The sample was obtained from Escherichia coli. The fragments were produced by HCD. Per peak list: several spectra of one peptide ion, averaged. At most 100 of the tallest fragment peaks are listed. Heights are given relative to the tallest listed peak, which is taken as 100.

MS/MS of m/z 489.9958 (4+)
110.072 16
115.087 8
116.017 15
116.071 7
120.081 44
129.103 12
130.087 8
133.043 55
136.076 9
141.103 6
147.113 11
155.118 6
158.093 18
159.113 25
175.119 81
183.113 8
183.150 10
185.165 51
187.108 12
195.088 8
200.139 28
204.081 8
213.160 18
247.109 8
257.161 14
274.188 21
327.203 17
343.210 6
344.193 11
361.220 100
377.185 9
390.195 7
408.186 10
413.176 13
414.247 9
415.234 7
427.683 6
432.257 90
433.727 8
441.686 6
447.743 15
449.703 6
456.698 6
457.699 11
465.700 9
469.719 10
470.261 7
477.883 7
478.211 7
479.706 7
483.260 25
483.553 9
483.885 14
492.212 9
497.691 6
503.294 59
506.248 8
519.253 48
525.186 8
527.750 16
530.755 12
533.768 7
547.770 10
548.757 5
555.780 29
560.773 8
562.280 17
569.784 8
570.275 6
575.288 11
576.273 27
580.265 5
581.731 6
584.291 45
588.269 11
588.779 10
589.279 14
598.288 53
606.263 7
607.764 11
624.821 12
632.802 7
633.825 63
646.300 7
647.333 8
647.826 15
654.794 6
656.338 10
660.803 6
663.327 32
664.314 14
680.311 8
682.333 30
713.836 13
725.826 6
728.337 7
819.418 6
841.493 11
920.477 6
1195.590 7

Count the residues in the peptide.
Residue count: 18.

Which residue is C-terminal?
Arginine (R)

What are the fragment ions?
{"175.12": "y1 +R", "274.19": "y2 +V", "361.22": "y3 +S", "432.26": "y4 +A", "503.29": "y5 +A", "663.33": "y6 +C[+57.0215]", "819.42": "y8 +GV", "213.16": "b2 +VL", "327.20": "b3 +N", "158.09": "y1-NH3", "257.16": "y2-NH3", "343.21": "y3-H2O", "344.19": "y3-NH3", "414.25": "y4-H2O", "415.23": "y4-NH3", "646.30": "y6-NH3", "185.17": "a2", "120.08": "imm F", "133.04": "imm C(cam)"}

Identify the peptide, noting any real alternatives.
#1 VLNIFPSIDTGVC[+57.0215]AASVR with a potassium ion in place of a proton (+37.956 Da) (unlocalised) (0.99)

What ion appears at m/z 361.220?
The signal at m/z 361.220 is annotated y3: the last 3 residues (SVR), charge 1+.

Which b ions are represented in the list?
b2 and b3.

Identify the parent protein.
Thiol peroxidase (tpx, P0A862), residues 49 to 66.